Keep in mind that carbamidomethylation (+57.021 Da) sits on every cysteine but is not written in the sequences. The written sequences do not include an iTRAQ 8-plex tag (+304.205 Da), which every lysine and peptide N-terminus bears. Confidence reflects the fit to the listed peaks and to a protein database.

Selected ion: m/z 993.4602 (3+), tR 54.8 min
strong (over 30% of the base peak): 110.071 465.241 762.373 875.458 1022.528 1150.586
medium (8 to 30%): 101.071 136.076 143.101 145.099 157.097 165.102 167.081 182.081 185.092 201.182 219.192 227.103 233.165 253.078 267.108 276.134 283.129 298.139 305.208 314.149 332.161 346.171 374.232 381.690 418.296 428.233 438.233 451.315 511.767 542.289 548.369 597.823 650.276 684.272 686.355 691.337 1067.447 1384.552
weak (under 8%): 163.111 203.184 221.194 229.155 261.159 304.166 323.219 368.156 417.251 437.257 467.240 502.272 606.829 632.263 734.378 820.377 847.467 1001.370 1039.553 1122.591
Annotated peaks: y1 +Y = 182.08, y2 +T = 283.13, y5 +HET = 650.28, y7 +GI = 820.38, y9 +SC = 1067.45, y12 +GME = 1384.55, b1 +C = 465.24, b3 +PE = 691.34, b4 +A = 762.37, b5 +L = 875.46, b6 +F = 1022.53, b7 +Q = 1150.59, y5-H2O = 632.26, a4 = 734.38, a5 = 847.47, a7 = 1122.59, internal PS-CO = 157.10, internal PS-H2O = 167.08, internal PS = 185.09, internal PE = 227.10, internal LF-CO = 233.17, internal LF = 261.16, internal HE = 267.11, internal FQ = 276.13, internal PEA = 298.14, internal PSF-H2O = 314.15, internal PSF = 332.16, internal HET = 368.16, internal PEALFQ = 686.36, Imm-Q = 101.07, Imm-H = 110.07, Imm-Y = 136.08
Sequence: CPEALFQPSFLGMESCGIHETTY
Certainty: 99%
Could also be: n/a
Monoisotopic mass: 2977.3603 Da
Mass error: -0.5 ppm
Matched intensity: 67%
Observed mass: 2977.359 Da
Order not shown by the fragments: P2-E3, P8-L11, G12-E14, S15-C16, G17-I18, H19-T21

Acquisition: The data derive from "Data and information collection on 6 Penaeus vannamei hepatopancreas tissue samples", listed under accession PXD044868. The biological source of the sample is Penaeus vannamei. Recorded for this sample: material: hepatopancreas; treatment: white spot syndrome virus infection; time: 12 h post infection. The sample was digested using trypsin. Instrument for these spectra: Q Exactive HF.